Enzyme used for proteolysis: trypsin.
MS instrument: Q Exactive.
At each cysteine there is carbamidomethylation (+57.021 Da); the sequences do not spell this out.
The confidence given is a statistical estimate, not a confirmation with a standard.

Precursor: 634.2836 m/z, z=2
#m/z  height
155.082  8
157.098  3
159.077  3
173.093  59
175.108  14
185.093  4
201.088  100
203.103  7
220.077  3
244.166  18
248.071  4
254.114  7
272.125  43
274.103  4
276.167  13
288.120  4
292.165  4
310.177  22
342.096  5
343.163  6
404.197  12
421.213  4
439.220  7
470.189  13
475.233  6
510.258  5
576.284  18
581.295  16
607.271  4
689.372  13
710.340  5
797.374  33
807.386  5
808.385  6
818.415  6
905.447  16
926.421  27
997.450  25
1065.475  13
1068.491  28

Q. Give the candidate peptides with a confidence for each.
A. TTCSEITACPK
Chance of being right: 99%

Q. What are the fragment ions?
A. 175.108: a2; 185.093: b2-H2O; 203.103: b2; 244.166: y2; 404.197: y3; 475.233: y4; 576.284: y5; 689.372: y6; 818.415: y7; 905.447: y8; 1065.475: y9

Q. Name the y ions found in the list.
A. y2, y3, y4, y5, y6, y7, y8 and y9.

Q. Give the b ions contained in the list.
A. b2.